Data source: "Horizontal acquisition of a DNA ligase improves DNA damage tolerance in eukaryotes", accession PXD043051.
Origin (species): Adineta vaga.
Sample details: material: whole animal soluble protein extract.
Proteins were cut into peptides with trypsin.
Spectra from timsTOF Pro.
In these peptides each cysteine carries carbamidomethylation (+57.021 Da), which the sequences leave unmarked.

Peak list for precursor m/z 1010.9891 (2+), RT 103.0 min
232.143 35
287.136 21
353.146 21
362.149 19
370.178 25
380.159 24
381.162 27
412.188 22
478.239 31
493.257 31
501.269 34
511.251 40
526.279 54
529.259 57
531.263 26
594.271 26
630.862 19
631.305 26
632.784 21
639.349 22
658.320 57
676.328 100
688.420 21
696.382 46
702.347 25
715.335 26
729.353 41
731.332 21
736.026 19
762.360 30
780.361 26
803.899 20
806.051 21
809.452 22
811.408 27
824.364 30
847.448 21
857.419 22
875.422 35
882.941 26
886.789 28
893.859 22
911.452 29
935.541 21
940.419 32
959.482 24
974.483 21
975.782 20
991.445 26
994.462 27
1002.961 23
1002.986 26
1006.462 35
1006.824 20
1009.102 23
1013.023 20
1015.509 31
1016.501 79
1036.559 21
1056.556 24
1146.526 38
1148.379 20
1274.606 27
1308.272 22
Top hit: EQASLFAQMGFDGLFFGR
Estimated probability: 99%
PTMs: none
Formula: C93H133N23O26S
Monoisotopic mass: 2019.9513 Da
Mass error: +6.1 ppm
Share of listed intensity explained: 38%
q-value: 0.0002
Order not fixed by the main ion series: E1-L5, G10-F11, G17-R18
Fragment ions:
y2	232.143
int(QAS)	287.136
a5	501.269
b5-H2O	511.251
y4	526.279
b5	529.259
y5	639.349
b6-H2O	658.320
b6	676.328
y6	696.382
b7-H2O	729.353
y7	811.408
b8-H2O	857.419
b8	875.422
b9	1006.462
y9	1015.509
y10	1146.526
y11	1274.606